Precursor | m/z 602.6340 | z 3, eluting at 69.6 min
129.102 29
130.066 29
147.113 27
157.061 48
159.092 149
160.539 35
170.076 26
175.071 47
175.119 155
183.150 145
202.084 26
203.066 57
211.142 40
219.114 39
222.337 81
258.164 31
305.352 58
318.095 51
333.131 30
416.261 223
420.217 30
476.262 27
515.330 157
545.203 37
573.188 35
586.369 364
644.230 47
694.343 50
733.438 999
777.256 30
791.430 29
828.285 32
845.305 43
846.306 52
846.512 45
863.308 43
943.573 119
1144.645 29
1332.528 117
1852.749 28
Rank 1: SDDSWASNPIFAVAAVR, 99%
Modifications: none
Calculated monoisotopic mass: 1804.8744 Da
Precursor mass error: +3.2 ppm
Share of listed intensity explained: 78%
Backbone bonds with an ion: 10 of 16
Order not fixed by the main ion series: S1-D2, S4-A6, S7-N8, A14-V16
Identified fragments: 175.119 (y1 +R), 416.261 (y4 +AAV), 515.330 (y5 +V), 258.164 (y5^2+), 586.369 (y6 +A), 733.438 (y7 +F), 846.512 (y8 +I), 943.573 (y9 +P), 1144.645 (y11 +SN), 203.066 (b2 +SD), 318.095 (b3 +D), 863.308 (b8), 573.188 (b5-18), 644.230 (b6-18), 845.305 (b8-18), 175.071 (a2), 183.150 (internal PI-28), 202.084 (internal SN), 211.142 (internal PI), 219.114 (internal FA), 159.092 (imm(W))

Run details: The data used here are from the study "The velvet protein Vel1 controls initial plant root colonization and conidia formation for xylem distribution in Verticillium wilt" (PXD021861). Origin (species): Verticillium dahliae JR2. Sample details: strain: JR2; material: vegetative mycelium; medium: potato dextrose medium; time: 72 h growth; extract: GFP-Trap affinity pull-down eluate. Digestion of the proteins employed trypsin. Instrument used: Q Exactive HF. Fragmentation used: HCD.